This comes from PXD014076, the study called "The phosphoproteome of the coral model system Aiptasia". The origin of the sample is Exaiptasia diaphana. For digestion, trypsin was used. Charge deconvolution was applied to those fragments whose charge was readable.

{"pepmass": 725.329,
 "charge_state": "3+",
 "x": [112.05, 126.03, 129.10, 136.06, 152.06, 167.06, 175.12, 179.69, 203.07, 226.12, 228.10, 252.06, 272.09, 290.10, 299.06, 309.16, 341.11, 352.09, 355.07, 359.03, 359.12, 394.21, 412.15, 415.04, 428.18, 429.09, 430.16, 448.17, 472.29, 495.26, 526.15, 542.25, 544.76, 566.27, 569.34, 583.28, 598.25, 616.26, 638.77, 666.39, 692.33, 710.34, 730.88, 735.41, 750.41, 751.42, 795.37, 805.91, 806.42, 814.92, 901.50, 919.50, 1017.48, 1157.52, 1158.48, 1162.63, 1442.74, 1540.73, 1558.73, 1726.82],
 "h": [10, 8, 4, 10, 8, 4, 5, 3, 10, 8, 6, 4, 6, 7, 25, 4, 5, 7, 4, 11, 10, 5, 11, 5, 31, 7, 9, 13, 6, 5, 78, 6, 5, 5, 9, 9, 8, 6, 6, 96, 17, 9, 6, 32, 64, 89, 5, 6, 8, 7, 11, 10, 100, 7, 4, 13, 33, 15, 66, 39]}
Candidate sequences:
1. SDSSAPAPQTGSAPSS[Phospho]PPPTVR | 0.95
Modifications: phosphorylation on S16; Calculated mass: 2172.9689 Da; Intensity explained: 49%; Bonds covered: 10 of 21; Source protein: PX domain-containing protein (A0A913XZK5); Residues: 468-489; Neutral mass: 2172.965 Da
Interpreted peaks: 175.12 [y1+ +R] | 472.29 [y4+ +PTV] | 569.34 [y5+ +P] | 666.39 [y6+ +P] | 1017.48 [y9+ +PSS[Phospho]] | 544.76 [y10++ +A] | 1558.73 [y15+] | 1726.82 [y17+ +PA] | 203.07 [b2+ +SD] | 290.10 [b3+ +S] | 448.17 [b5+ +SA] | 616.26 [b7+ +PA] | 1157.52 [b13+] | 735.41 [y7-H3PO4+] | 919.50 [y9-H3PO4+] | 1540.73 [y15-H2O+] | 730.88 [y15-H3PO4++] | 814.92 [y17-H3PO4++] | 272.09 [b3-H2O+] | 359.12 [b4-H2O+] | 430.16 [b5-H2O+] | 598.25 [b7-H2O+] | 226.12 [internal PQ] | 352.09 [internal PSS[Phospho]] | 394.21 [internal PAPQ] | 495.26 [internal PAPQT] | 542.25 [internal PQTGSA]